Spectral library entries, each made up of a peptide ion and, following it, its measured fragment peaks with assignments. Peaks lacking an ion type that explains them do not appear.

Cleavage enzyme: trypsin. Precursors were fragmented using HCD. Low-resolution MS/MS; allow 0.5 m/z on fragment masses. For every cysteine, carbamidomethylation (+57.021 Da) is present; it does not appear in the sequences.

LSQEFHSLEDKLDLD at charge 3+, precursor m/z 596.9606
173.13 100 a2
201.01 83 b2
247.05 22 y2
471.99 22 b8 2+ or y8-H2O 2+
475.09 26 y4
594.05 29 b10 2+
603.30 21 y5
811.34 27 b7-H2O
829.41 33 b7
838.36 51 y14 2+
847.37 37 y7
1047.49 23 y9
Assignment confidence: almost certain, 99%

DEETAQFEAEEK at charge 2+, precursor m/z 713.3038
129.09 27 y1-H2O
147.05 18 y1
217.08 100 a2
245.04 100 b2
258.14 24 y2-H2O
259.07 35 y2-NH3
276.05 17 y2
356.09 14 b3-H2O
374.03 16 b3
387.19 32 y3-H2O
405.17 43 y3
457.09 34 b4-H2O
476.16 84 y4
605.18 24 y5
752.35 56 y6
753.35 15 y6 iso1
863.33 40 y7-NH3
864.29 14 y7-NH3 iso1
880.34 34 y7
951.52 14 y8
1052.45 19 y9
1181.57 29 y10
Assignment confidence: almost certain, 99%

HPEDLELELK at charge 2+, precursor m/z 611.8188
129.06 86 y1-H2O
147.13 100 y1
235.08 72 b2
242.10 26 y2-H2O
260.17 51 y2
592.20 18 b5
602.68 25 parent-H2O 2+
703.27 54 b6-H2O
721.32 32 b6
744.46 23 y6
806.39 32 a7
816.28 27 b7-H2O
859.41 23 y7
945.42 64 b8-H2O
963.44 34 b8
988.54 23 y8
1085.46 48 y9
Assignment confidence: almost certain, 99%

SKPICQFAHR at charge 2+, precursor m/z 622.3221
175.10 21 y1
198.03 4 b2-H2O
216.14 10 b2
312.19 5 y2
383.19 10 y3
398.16 3 a4
409.63 7 y6 2+
466.19 7 y7 2+
513.29 4 y4-NH3
514.72 35 y8 2+
530.25 16 y4
531.13 3 y4 iso1
641.27 4 y5-NH3
658.30 23 y5
659.24 6 y5 iso1
800.36 2 y6-H2O
801.31 10 y6-NH3
802.23 3 y6-NH3 iso1
818.36 93 y6
931.44 37 y7
1011.50 11 y8-NH3
1028.51 100 y8
Assignment confidence: almost certain, 99%

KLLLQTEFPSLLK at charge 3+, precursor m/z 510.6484
129.14 52 y1-H2O
147.10 20 y1
224.13 9 b2-H2O
242.16 17 b2
260.22 30 y2
279.08 31 y5 2+
337.22 14 b3-H2O
355.15 28 b3 or y3-H2O
373.26 17 y3
440.32 17 a4
450.28 11 b4-H2O
460.24 20 y4
468.28 48 b4
469.22 9 b4 iso1
557.28 100 y5
558.22 14 y5 iso1
596.28 23 b5
679.36 15 b6-H2O
704.39 54 y6
705.40 14 y6 iso1
826.52 16 b7
833.48 14 y7
Assignment confidence: almost certain, 99%